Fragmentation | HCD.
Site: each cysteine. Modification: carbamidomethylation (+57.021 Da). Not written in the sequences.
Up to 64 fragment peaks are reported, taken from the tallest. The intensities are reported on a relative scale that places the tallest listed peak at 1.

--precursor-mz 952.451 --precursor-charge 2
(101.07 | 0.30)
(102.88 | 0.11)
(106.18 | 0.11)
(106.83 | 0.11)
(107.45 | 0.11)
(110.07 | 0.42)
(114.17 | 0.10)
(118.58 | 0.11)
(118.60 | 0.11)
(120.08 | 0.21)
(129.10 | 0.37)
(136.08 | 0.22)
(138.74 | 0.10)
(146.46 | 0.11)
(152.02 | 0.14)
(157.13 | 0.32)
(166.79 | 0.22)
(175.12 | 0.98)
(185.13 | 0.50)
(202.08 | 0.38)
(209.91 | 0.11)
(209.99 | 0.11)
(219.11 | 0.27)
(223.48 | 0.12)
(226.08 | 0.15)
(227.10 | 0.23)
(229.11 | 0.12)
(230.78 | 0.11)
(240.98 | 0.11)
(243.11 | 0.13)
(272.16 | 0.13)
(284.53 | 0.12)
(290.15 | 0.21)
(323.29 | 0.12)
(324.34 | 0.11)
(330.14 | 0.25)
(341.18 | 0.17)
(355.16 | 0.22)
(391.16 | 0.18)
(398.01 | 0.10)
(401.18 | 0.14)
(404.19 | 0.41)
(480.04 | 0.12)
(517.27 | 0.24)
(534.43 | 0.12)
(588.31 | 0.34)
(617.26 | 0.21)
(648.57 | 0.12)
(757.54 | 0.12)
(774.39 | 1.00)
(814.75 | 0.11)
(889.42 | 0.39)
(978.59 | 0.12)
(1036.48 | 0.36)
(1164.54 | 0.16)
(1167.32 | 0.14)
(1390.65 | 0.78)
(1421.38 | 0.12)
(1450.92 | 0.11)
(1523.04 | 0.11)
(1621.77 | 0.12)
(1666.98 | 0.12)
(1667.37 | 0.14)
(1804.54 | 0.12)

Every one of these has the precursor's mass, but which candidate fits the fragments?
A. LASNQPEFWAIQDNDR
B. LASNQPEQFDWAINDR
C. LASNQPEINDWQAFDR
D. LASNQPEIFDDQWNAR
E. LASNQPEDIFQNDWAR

LASNQPEQFDWAINDR, listed as B. The b and y ion matches total 7 for A, 12 for B, 6 for C, 5 for D and 5 for E.

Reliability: 0.99
Ions assigned: [(101.07, "imm(Q)"), (120.08, "imm(F)"), (157.13, "a2"), (175.12, "y1"), (185.13, "b2"), (202.08, "internal-SN"), (227.10, "internal-PE"), (243.11, "internal-NQ"), (272.16, "b3"), (290.15, "y2"), (330.14, "internal-SNQ"), (355.16, "internal-QPE"), (391.16, "internal-QFD"), (401.18, "internal-ASNQ"), (404.19, "y3"), (517.27, "y4"), (588.31, "y5"), (617.26, "internal-PEQFD"), (774.39, "y6"), (889.42, "y7"), (1036.48, "y8"), (1164.54, "y9"), (1390.65, "y11")]